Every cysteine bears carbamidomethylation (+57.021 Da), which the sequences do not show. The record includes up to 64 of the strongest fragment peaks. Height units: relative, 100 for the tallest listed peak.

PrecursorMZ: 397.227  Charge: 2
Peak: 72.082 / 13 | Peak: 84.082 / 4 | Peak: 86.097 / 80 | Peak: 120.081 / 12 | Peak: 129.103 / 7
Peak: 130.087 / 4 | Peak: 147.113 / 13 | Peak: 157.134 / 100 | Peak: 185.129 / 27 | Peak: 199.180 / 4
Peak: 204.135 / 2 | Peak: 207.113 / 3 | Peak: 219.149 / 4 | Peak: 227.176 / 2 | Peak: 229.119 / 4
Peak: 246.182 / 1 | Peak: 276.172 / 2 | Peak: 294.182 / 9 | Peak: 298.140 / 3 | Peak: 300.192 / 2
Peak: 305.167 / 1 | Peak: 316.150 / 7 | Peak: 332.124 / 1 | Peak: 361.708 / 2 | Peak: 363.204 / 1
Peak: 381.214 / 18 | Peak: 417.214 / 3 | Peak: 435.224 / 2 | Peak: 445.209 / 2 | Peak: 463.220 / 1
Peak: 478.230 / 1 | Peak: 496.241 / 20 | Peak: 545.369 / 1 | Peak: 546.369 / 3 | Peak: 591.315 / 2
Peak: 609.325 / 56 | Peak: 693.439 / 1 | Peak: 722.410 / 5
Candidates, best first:
  ALLDSFK, 0.99
Modified residues: none
Molecular formula: C37H60N8O11
Theoretical neutral mass: 792.4382 Da
Intensity explained: 91%
Bond coverage: 6 of 6
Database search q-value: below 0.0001
From protein: ATP synthase subunit alpha (atpA, Q7NA92)
Residues: 502-508
Species: Photorhabdus laumondii
Residues the ladder does not order: none
Ion assignments:
84.08: K-NH3 immonium
86.10: L/I immonium
120.08: F immonium
129.10: y1-H2O
130.09: y1-NH3
147.11: y1
157.13: a2
185.13: b2
199.18: internal LL-CO
227.18: internal LL
229.12: internal LD
276.17: y2-H2O
294.18: y2
298.14: internal LDS-H2O
305.17: y5(2+)
316.15: internal LDS
361.71: y6(2+)
363.20: y3-H2O
381.21: y3
463.22: internal LDSF
478.23: y4-H2O
496.24: y4
591.32: y5-H2O
609.33: y5
722.41: y6

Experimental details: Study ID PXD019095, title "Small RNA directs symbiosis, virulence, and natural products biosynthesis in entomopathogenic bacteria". Derived from Photorhabdus laumondii. enzyme=trypsin. Spectra were acquired on Q Exactive.